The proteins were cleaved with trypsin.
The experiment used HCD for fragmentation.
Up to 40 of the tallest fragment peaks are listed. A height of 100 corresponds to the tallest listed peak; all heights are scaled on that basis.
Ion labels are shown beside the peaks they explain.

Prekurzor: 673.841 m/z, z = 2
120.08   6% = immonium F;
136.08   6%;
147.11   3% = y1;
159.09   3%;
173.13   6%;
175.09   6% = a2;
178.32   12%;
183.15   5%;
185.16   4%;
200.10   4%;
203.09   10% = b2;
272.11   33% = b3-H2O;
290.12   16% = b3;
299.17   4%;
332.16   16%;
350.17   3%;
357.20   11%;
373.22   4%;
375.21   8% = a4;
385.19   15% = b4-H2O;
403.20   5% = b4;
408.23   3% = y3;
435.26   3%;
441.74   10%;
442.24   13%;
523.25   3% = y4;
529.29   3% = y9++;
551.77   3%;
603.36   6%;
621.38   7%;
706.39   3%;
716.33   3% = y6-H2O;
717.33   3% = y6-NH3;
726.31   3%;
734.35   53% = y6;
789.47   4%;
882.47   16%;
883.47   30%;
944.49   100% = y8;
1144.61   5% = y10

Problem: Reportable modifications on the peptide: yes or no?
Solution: No, none.

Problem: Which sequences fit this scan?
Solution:
#1 MASIPIPNDFNK	0.99

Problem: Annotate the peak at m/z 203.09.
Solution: The peak at m/z 203.09 comes from b2, that is, the first 2 residues (MA), charge 1+.

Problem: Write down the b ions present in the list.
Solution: b2, b3 and b4.

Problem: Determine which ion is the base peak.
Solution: m/z 944.49 represents y8, namely the last 8 residues (PIPNDFNK), charge 1+.

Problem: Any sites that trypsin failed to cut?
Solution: Missed cleavages: none.